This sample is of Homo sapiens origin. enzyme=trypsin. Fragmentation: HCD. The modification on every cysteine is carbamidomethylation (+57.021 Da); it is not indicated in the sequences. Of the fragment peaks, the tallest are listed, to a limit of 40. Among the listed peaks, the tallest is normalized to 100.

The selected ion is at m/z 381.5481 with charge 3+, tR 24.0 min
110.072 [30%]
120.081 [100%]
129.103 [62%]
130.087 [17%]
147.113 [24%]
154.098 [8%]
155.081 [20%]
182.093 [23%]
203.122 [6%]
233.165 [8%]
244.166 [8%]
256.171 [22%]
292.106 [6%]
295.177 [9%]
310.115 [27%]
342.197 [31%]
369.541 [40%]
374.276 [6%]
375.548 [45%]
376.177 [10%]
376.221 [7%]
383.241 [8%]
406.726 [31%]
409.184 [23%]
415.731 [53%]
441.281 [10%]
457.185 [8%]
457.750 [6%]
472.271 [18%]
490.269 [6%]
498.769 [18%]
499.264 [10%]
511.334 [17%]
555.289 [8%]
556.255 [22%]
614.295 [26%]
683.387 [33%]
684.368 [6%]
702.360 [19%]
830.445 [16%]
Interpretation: QALFGDHVKK 0.99
Modified residues: none | Precursor mass error: -1.7 ppm | Explained intensity: 78% | Order not shown by the fragments: Q1-A2, G5-D6, V8-K9
Marked peaks:
H immonium 110.072
F immonium 120.081
y1-H2O 129.103
y1-NH3 130.087
y1 147.113
b2-H2O 182.093
y4 2+ 256.171
b3-H2O 295.177
int. GDH 310.115
y6 2+ 342.197
y3 374.276
precursor-H2O 3+ 375.548
b7-H2O 2+ 376.177
y7-H2O 2+ 406.726
int. GDHV 409.184
y7 2+ 415.731
int. FGDH 457.185
y8 2+ 472.271
b9 2+ 498.769
b5-H2O 499.264
y4 511.334
b6-H2O 614.295
y6 683.387
y7 830.445